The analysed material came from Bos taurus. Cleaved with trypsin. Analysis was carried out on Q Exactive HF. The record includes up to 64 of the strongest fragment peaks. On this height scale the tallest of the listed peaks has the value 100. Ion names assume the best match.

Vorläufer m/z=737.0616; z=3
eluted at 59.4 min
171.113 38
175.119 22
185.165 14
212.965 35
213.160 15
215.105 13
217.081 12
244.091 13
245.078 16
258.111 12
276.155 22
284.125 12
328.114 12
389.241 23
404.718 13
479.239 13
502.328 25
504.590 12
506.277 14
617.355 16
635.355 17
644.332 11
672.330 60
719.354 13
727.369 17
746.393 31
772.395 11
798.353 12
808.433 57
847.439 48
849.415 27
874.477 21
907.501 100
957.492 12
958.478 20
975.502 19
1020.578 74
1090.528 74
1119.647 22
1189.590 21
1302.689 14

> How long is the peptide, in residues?
Residues: 21.

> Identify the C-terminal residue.
K, that is, lysine.

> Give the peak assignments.
| m/z | ion |
|---|---|
| 276.155 | y2 +EK |
| 389.241 | y3 +L |
| 502.328 | y4 +I |
| 617.355 | y5 +D |
| 746.393 | y6 +E |
| 847.439 | y7 +T |
| 975.502 | y8 +Q |
| 1090.528 | y9 +D |
| 1189.590 | y10 +V |
| 1302.689 | y11 +L |
| 171.113 | b2 +VA |
| 808.433 | b9 |
| 404.718 | b9(2+) |
| 907.501 | b10 +V |
| 1020.578 | b11 +L |
| 1119.647 | b12 +V |
| 957.492 | y8-18 |
| 958.478 | y8-17 |
| 479.239 | y8-18(2+) |
| 185.165 | int VL-28 |
| 213.160 | int VL |
| 215.105 | int VD |
| 217.081 | int ED-28 |
| 244.091 | int DQ |
| 245.078 | int ED |

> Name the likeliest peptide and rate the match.
VAAATGHTVVLVDQTEDILEK
P(correct): 0.99